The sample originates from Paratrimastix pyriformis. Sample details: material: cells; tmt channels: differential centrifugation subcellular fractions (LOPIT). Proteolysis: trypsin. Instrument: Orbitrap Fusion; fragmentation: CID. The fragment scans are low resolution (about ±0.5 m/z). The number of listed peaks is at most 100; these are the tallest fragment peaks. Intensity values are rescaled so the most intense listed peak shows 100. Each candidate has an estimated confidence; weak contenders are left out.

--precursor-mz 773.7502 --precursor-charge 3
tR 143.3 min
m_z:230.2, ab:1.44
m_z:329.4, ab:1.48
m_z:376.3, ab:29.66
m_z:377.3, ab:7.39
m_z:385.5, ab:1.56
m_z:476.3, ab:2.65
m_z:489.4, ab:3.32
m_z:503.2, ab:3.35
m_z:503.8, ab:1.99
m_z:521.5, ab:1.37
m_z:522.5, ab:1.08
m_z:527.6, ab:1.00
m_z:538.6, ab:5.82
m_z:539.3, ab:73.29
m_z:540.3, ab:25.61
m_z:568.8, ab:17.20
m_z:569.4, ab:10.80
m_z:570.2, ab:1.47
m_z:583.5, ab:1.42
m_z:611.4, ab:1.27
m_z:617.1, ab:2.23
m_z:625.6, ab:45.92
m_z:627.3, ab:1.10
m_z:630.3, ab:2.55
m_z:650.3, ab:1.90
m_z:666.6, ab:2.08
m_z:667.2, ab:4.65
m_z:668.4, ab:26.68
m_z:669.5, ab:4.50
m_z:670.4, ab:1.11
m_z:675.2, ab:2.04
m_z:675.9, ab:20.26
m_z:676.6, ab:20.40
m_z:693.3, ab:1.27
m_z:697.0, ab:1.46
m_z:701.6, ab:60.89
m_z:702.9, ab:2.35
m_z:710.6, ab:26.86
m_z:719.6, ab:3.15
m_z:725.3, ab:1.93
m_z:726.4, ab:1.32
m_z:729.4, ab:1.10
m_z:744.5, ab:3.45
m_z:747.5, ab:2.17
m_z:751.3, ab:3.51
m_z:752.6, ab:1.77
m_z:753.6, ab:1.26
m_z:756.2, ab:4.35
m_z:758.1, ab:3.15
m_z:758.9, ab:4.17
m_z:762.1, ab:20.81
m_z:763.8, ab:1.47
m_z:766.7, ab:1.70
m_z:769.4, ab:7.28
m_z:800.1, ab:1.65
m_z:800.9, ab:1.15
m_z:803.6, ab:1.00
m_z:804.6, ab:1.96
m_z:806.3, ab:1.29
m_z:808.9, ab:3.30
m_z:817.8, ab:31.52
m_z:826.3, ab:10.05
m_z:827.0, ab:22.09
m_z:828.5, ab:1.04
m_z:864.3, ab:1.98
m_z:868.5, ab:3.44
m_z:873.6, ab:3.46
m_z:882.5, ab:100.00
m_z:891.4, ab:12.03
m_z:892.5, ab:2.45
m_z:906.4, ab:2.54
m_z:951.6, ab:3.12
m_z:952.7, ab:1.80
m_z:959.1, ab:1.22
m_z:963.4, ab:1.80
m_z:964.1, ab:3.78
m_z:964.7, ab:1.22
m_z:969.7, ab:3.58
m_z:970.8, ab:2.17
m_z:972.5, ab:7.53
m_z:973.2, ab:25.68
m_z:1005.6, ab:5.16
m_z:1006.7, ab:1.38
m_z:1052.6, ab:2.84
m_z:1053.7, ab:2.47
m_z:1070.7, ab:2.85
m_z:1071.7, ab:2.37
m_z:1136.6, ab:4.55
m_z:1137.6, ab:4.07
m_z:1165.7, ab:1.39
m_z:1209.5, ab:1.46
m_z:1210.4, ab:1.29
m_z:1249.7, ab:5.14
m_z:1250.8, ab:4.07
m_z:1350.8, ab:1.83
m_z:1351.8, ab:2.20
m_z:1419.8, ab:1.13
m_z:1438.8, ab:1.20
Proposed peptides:
- (tmt)-VTAENFNMLTSLTEYK(tmt): very strong, 99%
Modifications: a TMT 6/10/11-plex tag on the N-terminus and a TMT 6/10/11-plex tag on K16
Formula: C98[13C]8H169N21[15N]2O32S
Theoretical neutral mass: 2318.2234 Da
Mass error: +2.3 ppm
Bonds covered: 11 of 15
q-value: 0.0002
Taxon: Paratrimastix pyriformis
Observed mass: 2318.229 Da
What each peak is: [(882.5, "y5+"), (539.3, "y2+"), (625.6, "b9++"), (817.8, "b13-H2O++"), (376.3, "y1+"), (710.6, "b11-H2O++"), (668.4, "y3+"), (540.3, "y2+ iso1"), (675.9, "b10++"), (568.8, "b8++"), (891.4, "b6+ or b14++"), (826.3, "b13++"), (972.5, "b15++"), (377.3, "y1+ iso1"), (769.4, "y4+"), (1005.6, "b7+"), (1249.7, "b9+"), (1136.6, "b8+"), (669.5, "y3+ iso1"), (1137.6, "b8+ iso1"), (1250.8, "b9+ iso1"), (969.7, "y6+"), (873.6, "b6-H2O+"), (744.5, "b5+"), (719.6, "b11++"), (951.6, "y6-H2O+"), (1070.7, "y7+"), (1052.6, "y7-H2O+"), (630.3, "b4+"), (1071.7, "y7+ iso1"), (970.8, "y6+ iso1"), (952.7, "y6-H2O+ iso1"), (1006.7, "b7+ iso1")]